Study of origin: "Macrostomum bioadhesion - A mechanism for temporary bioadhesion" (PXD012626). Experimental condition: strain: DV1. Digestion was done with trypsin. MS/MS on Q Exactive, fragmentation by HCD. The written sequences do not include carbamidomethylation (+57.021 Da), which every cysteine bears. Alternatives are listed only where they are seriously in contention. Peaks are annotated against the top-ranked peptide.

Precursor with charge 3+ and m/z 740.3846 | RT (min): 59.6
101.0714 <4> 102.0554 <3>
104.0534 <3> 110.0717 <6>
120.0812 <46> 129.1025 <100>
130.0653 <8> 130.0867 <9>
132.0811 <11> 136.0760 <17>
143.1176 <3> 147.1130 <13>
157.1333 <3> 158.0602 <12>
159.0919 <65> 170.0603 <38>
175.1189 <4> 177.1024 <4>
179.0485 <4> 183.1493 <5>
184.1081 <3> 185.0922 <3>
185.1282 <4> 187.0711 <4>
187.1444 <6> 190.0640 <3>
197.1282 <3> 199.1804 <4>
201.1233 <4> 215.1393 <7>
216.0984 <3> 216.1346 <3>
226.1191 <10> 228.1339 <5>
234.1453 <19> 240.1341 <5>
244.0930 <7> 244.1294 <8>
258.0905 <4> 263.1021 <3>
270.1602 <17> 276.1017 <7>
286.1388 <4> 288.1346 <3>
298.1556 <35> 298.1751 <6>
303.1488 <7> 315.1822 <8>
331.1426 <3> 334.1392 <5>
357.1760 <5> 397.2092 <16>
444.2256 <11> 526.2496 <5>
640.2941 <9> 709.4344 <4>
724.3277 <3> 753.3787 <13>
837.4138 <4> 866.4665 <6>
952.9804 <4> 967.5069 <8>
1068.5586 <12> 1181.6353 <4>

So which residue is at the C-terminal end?
It is lysine (K).

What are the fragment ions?
ion	m/z
y1	147.1130
y2	234.1453
y3	397.2092
y4	526.2496
y5	640.2941
y6	753.3787
y7	866.4665
y8	967.5069
y9	1068.5586
y10	1181.6353
y16^2+	952.9804
b2	315.1822
b3	444.2256
y1-18	129.1025
y1-17	130.0867
y2-18	216.1346
b2-17	298.1556
int EG	187.0711
int LT-28	187.1444
int LT-18	197.1282
int LT	215.1393
int NE-28	216.0984
int LN	228.1339
int NE	244.0930
int DK	244.1294
int FD	263.1021
int EGF	334.1392
int LNE	357.1760
imm E	102.0554
imm F	120.0812
imm Y	136.0760
imm W	159.0919

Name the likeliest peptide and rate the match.
WKEGFFDKLTTLLNEYSK
Assignment confidence: confident, 99%

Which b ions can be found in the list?
b2 and b3.

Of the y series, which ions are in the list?
y1, y2, y3, y4, y5, y6, y7, y8, y9, y10 and y16.

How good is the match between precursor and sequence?
m/z calculated: 740.3843. Resulting error: +0.4 ppm.

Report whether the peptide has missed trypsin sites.
Yes; the enzyme missed 2, after K2 and K8.